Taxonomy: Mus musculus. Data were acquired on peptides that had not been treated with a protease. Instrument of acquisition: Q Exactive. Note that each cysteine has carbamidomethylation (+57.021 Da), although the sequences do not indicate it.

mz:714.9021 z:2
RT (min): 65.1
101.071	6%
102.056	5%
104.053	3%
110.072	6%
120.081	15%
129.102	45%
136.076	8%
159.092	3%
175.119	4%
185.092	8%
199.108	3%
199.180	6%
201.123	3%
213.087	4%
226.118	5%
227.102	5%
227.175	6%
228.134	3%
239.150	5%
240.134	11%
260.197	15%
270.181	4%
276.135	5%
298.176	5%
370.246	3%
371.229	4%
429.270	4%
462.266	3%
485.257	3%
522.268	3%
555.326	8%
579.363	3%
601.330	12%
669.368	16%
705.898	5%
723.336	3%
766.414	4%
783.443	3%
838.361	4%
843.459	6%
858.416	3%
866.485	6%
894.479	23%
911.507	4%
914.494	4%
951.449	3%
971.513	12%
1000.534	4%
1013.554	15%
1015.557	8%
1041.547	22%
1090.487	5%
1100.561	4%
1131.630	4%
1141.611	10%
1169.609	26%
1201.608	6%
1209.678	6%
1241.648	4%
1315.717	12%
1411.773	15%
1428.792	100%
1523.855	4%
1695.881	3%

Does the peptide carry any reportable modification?
Yes, record acetylation on the N-terminus.

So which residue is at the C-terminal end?
Leucine or isoleucine, written L/I.

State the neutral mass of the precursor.
1427.790 Da, which is the difference m/z − 1.00728 multiplied by 2.

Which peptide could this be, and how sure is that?
(+42.01)-AALTRNPQFQKL
Confidence in the match: high, 99%
Other candidates: none

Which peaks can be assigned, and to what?
imm Q: 101.071
imm F: 120.081
b2: 185.092
y2: 260.197
a3: 270.181
b3: 298.176
y3-H2O: 370.246
y3-NH3: 371.229
b5: 555.326
b6: 669.368
prec-H2O(2+): 705.898
b7: 766.414
a8: 866.485
b8: 894.479
y8-NH3: 1013.554
b9: 1041.547
y9: 1131.630
a10: 1141.611
b10: 1169.609
prec: 1428.792